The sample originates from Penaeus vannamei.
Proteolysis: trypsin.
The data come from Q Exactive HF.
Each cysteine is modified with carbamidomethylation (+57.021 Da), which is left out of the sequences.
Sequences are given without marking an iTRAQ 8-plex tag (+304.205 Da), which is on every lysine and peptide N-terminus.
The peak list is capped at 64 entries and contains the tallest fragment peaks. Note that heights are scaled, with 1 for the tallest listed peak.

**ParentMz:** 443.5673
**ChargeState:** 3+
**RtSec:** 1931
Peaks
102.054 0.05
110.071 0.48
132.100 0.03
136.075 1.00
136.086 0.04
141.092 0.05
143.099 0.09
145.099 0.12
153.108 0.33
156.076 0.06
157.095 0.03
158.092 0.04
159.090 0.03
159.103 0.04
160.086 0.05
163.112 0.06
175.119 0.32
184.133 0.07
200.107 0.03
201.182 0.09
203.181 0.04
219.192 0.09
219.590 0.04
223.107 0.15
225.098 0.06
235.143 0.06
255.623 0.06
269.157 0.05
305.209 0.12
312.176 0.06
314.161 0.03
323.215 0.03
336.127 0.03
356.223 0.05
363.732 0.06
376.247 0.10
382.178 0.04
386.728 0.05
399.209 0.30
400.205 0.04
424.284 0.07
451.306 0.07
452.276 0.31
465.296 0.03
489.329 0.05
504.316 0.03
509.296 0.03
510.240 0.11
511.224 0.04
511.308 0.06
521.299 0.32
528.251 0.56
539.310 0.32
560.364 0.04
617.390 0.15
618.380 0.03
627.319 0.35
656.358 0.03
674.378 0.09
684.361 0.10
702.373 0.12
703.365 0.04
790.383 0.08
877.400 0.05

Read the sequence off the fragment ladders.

Neutral mass 1327.680 Da (precursor m/z 443.5673, 3+).

y-ion ladder, read starting at the C-terminus, from H2O plus a proton (19.018):
y1 175.119: +156.101 = R
y2 312.176: +137.057 = H
y3 399.209: +87.033 = S
y4 528.251: +129.042 = E
y5 627.319: +99.068 = V
y6 790.383: +163.064 = Y
y7 877.400: +87.017 = S
Step from the final y ion to the whole peptide (MH+): 451.29 = F with the terminal +304.21

Here is the b series, read from the N-terminus and starting from a proton (1.007):
b1 452.276: +451.269 = F with the terminal +304.21
b2 539.310: +87.034 = S
b3 702.373: +163.063 = Y

The match is the peptide FSYVESHR. Its calculated mass is 1327.683 Da.

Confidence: very strong, 99%
Marked peaks:
y1: 175.119
y2: 312.176
y3: 399.209
y3++: 200.107
y4: 528.251
y5: 627.319
y5++: 314.161
y6: 790.383
y7: 877.400
b1: 452.276
b2: 539.310
b3: 702.373
y1-NH3: 158.092
y3-NH3: 382.178
y4-H2O: 510.240
y4-NH3: 511.224
y4-H2O++: 255.623
b2-H2O: 521.299
b3-H2O: 684.361
a1: 424.284
a2: 511.308
a3: 674.378
int(SH): 225.098
imm. E: 102.054
imm. H: 110.071
imm. Y: 136.075
tag ion: 305.209